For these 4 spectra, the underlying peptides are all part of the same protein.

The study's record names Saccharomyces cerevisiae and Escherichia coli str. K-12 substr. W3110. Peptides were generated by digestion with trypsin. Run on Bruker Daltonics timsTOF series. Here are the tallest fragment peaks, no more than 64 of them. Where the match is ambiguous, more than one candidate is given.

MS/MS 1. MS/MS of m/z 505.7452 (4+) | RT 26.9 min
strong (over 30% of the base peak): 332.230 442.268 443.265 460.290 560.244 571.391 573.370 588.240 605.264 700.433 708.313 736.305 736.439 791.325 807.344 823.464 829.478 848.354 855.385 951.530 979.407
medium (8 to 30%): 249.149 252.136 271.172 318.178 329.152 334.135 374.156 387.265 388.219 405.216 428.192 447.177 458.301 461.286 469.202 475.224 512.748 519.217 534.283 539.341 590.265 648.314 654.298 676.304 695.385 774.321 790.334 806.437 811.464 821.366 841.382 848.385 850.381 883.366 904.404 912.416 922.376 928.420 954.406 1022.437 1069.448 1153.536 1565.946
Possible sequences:
  FMGRDEFADGASYLQGKK	almost certain
Annotation:
y3 332.230
y4 460.290
y5 573.370
y6 736.439
y7 823.464
y9 951.530
b6 736.305
b7 883.366
b8 954.406
b9 1069.448
y4-NH3 443.265
y7-NH3 806.437
b8-NH3++ 469.202
b17-H2O++ 928.420
a6 708.313
a7 855.385
internal YLQ 405.216

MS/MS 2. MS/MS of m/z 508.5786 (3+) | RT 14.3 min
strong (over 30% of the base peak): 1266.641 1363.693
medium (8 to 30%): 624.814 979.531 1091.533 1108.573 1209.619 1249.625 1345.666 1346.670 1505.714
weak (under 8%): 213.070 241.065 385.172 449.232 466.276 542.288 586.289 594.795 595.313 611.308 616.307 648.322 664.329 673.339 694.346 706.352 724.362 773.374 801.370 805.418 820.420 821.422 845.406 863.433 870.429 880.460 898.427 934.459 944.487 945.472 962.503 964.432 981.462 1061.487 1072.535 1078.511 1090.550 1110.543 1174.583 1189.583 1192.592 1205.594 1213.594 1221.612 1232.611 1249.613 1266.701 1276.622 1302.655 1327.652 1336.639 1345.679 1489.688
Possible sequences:
  C[Carbamidomethyl]PGTEVREEYKR	almost certain
Annotation:
y3 466.276
y4 595.313
y5 724.362
y6 880.460
y7 979.531
y8 1108.573
y9 1209.619
y10 1266.641
y11 1363.693
y5-H2O 706.352
y6-NH3 863.433
y7-NH3 962.503
y9-NH3 1192.592
y10-NH3 1249.613
y10-H2O++ 624.814
y11-H2O 1345.679
y11-NH3 1346.670
y11-H2O++ 673.339
internal PGTE 385.172

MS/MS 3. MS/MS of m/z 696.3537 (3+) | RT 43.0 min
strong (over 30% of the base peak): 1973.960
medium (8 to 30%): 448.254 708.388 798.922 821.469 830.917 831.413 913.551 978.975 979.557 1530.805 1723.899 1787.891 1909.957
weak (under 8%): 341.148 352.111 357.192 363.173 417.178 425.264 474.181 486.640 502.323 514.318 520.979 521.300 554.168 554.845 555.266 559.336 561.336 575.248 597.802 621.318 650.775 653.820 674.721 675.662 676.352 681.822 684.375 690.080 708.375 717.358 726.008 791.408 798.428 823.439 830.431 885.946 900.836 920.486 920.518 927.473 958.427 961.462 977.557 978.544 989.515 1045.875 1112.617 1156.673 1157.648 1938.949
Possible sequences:
  IGEQEYFDKGVLM[Oxidation]IAMVK	almost certain
Annotation:
y4 448.254
y5 561.336
y6 708.375
y7 821.469
y8 920.518
y9 977.557
y12++ 684.375
y13 1530.805
y14++ 830.431
y15 1787.891
y17 1973.960
y9-CH4SO 913.551
y11-CH4SO 1156.673
y14-CH4SO++ 798.428
y15-CH4SO 1723.899
y15-NH3++ 885.946
y17-CH4SO 1909.957
y17-NH3++ 978.975
b12-NH3++ 681.822

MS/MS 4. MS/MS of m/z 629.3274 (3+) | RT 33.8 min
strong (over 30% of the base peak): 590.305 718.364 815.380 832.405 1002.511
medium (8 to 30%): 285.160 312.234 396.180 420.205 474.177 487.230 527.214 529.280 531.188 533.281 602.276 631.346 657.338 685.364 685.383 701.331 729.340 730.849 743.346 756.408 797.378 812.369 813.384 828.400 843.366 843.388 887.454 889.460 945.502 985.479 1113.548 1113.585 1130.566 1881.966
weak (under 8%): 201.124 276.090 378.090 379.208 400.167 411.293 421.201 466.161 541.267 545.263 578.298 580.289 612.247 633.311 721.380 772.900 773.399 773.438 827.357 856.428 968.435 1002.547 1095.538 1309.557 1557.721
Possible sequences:
  VVIVGC[Carbamidomethyl]GAQGLNQGLNMR	almost certain
Annotation:
y3 420.205
y4 533.281
y5 590.305
y6 718.364
y7 832.405
y8 945.502
y9 1002.511
y10 1130.566
b3 312.234
b4 411.293
b7 685.364
b8 756.408
y6-NH3 701.331
y7-NH3 815.380
y9-NH3 985.479
y10-NH3 1113.548
y15-NH3 1557.721

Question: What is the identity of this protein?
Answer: Ketol-acid reductoisomerase (NADP(+)) (ilvC, P58256, Escherichia coli).

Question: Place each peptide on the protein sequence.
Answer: FMGRDEFADGASYLQGKK (22-39), VVIVGCGAQGLNQGLNMR (40-57), CPGTEVREEYKR (156-167), IGEQEYFDKGVLMIAMVK (349-366).

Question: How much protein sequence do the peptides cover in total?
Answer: 66 of 491 residues, which is 13%.